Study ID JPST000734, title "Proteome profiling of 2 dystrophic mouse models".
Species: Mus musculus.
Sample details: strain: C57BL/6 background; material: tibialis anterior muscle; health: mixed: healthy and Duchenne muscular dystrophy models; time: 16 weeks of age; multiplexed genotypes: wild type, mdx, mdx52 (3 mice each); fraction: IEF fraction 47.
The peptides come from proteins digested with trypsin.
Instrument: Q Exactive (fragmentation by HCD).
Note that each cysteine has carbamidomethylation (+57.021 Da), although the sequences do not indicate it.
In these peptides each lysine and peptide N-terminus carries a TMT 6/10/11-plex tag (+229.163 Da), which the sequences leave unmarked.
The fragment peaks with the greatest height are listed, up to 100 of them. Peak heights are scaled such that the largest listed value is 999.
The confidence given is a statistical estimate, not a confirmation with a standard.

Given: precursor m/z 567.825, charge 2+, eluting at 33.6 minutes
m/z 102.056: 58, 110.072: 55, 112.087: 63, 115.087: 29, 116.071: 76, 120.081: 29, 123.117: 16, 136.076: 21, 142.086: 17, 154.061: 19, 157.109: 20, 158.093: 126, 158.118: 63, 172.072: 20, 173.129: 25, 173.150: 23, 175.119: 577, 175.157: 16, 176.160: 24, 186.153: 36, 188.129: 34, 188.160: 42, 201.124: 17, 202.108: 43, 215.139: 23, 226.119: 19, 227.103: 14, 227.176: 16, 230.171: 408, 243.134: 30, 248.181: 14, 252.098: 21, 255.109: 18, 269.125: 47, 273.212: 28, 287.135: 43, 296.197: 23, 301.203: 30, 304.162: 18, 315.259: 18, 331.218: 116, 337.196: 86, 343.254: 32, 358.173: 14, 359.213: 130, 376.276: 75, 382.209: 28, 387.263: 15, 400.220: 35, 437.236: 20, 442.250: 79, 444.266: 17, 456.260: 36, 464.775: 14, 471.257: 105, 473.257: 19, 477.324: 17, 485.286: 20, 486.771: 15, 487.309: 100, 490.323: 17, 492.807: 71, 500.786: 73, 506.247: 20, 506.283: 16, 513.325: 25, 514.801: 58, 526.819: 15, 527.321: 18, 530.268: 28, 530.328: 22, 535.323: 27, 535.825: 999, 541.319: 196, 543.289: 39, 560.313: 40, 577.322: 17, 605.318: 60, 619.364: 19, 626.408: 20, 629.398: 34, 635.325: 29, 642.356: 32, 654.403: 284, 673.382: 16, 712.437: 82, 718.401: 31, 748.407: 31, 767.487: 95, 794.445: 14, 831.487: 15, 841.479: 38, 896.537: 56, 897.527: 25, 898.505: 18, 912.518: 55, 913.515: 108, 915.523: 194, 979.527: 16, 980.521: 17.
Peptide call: EM[+15.9949]VLLER
Estimated probability: 99%
Also possible: none close
Modified residues: oxidation on M2
Elemental formula: C46[13C]4H88N11[15N]O15S
Monoisotopic mass: 1133.6317 Da
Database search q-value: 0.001
From protein: Extracellular tyrosine-protein kinase PKDCC (Pkdcc, Q5RJI4)
Taxon: Mus musculus
Measured neutral mass: 1133.635 Da
Matched peaks:
175.12 y1
304.16 y2
530.33 y4
629.40 y5
359.21 b1
506.25 b2
605.32 b3
718.40 b4
831.49 b5
157.11 y1-H2O
158.09 y1-NH3
287.14 y2-NH3
400.22 y3-NH3
712.44 y6-CH4SO
442.25 b2-CH4SO
541.32 b3-CH4SO
654.40 b4-CH4SO
767.49 b5-CH4SO
331.22 a1
577.32 a3
535.83 parent-CH4SO++
102.06 imm(E)
112.09 imm(R-NH3)
230.17 intact tag